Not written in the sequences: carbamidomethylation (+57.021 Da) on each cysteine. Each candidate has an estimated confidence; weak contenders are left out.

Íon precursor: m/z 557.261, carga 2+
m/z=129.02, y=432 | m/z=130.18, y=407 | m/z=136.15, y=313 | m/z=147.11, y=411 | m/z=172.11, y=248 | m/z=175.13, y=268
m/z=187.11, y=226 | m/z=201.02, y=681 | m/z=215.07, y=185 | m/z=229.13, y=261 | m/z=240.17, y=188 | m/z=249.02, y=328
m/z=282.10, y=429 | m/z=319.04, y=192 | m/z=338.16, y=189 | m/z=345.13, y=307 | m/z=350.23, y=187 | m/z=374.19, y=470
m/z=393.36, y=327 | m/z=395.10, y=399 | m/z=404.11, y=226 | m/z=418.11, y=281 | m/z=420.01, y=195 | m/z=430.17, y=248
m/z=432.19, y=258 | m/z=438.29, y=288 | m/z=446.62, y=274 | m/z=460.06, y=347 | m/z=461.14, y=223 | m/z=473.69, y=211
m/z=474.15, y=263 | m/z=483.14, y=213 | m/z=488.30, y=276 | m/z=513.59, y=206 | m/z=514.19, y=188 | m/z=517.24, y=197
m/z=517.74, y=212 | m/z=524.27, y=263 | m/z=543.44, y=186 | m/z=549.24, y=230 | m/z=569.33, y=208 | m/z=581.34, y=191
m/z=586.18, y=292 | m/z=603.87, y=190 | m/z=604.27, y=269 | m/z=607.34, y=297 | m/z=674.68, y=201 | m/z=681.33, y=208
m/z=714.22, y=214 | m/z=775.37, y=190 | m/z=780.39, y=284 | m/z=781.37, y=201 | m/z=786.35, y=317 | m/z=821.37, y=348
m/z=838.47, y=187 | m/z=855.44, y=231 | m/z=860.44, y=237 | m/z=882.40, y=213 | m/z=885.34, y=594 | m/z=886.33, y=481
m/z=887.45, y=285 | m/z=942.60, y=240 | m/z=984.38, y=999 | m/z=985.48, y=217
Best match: VEVDM(ox)ETFK
Confidence: 99%
Modified residues: oxidation on M5 | Elemental formula: C48H76N10O18S | Cleavages seen: 5 of 8 | Protein: DUF4382 domain-containing protein (Tery_2785, Q110V8) | Species: Trichodesmium erythraeum | Measured neutral mass: 1112.507 Da | Stretches of unproven order: V1-E2, D4-M5, T7-F8
Peak annotations: y1-H2O 129.02 | y1 147.11 | a2 201.02 | b2 229.13 | y3 395.10 | y4 524.27 | y6 786.35 | y7 885.34

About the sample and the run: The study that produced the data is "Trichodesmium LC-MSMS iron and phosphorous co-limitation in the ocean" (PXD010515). Material from Trichodesmium erythraeum IMS101 was analysed. Digestion of the proteins employed trypsin. Recorded on Orbitrap Fusion. Fragment m/z values are accurate only to about 0.5.